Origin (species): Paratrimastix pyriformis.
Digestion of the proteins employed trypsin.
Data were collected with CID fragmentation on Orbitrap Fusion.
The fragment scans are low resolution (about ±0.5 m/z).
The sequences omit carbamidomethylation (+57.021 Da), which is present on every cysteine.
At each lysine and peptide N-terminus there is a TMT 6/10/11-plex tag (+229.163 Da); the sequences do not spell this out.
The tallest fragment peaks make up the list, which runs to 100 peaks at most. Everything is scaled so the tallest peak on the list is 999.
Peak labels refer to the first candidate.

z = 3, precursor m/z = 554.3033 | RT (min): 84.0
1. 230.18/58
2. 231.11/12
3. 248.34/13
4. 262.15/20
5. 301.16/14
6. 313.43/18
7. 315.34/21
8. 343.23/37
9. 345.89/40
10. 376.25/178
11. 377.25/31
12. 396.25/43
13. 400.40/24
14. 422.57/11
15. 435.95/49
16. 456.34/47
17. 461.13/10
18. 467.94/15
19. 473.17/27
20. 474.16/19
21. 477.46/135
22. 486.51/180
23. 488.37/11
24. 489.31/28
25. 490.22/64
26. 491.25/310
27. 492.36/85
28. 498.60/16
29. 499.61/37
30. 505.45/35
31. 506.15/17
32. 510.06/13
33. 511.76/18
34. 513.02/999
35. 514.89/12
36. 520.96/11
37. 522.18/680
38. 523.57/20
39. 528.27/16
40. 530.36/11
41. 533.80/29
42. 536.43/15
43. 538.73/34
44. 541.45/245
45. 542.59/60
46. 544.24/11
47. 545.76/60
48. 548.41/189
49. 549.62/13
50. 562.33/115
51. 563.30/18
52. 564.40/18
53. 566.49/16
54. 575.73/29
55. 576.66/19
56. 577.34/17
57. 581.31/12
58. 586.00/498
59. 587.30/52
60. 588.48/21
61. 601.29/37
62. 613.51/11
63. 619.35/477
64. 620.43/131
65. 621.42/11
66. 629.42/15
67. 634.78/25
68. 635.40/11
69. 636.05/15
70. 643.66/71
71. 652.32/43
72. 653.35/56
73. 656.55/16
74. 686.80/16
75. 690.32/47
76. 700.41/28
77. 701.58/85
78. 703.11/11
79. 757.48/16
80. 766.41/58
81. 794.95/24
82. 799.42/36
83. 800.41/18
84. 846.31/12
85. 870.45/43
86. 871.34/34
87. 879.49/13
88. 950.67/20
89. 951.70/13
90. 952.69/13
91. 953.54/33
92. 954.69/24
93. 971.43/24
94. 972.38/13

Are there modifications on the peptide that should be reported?
None.

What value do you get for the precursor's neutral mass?
1659.888 Da [(m/z − 1.00728) × 3].

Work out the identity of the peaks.
376.25 -> y1, 377.25 -> y1+i, 396.25 -> y6^2, 477.46 -> b7-H2O^2, 486.51 -> b7^2, 491.25 -> y2, 492.36 -> y2+i, 505.45 -> y8^2, 513.02 -> b8-H2O^2, 522.18 -> b8^2, 548.41 -> p-H2O^3, 562.33 -> y3, 563.30 -> y3+i, 586.00 -> b10^2, 601.29 -> y4-H2O, 619.35 -> y4, 620.43 -> y4+i, 652.32 -> b4, 690.32 -> y5, 799.42 -> b5, 800.41 -> b5+i, 870.45 -> b6, 971.43 -> b7, 972.38 -> b7+i

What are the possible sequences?
TSYAFATAGADK, probability 0.99